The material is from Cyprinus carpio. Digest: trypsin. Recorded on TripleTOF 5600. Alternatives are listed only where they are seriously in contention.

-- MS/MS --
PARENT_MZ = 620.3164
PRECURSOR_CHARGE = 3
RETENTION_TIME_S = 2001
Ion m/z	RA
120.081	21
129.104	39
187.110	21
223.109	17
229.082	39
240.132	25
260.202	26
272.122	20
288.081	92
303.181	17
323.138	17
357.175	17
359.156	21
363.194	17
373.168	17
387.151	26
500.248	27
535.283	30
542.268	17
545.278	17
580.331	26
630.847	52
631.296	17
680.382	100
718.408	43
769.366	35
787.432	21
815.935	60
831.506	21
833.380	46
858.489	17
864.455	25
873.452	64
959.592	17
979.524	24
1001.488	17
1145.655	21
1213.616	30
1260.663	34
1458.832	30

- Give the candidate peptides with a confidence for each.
  [+42.0106]-ADGDVVDGEKLSKNELK (high)

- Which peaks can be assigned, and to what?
  718.408 [y6], 831.506 [y7], 959.592 [y8], 1145.655 [y10], 1260.663 [y11], 630.847 [y11^2+], 680.382 [y12^2+], 1458.832 [y13], 787.432 [y14^2+], 815.935 [y15^2+], 873.452 [y16^2+], 229.082 [b2], 129.104 [y1-H2O], 864.455 [y16-H2O^2+], 272.122 [internal-GDV], 288.081 [internal-DGD], 357.175 [internal-NEL], 387.151 [internal-DGDV]

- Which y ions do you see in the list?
  y6, y7, y8, y10, y11, y12, y13, y14, y15 and y16.

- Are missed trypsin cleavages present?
  After K10 and K13; 2 in total.

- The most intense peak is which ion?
  At m/z 680.382: y12^2+, corresponding to the last 12 residues (VDGEKLSKNELK), charge 2+.

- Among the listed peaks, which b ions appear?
  b2.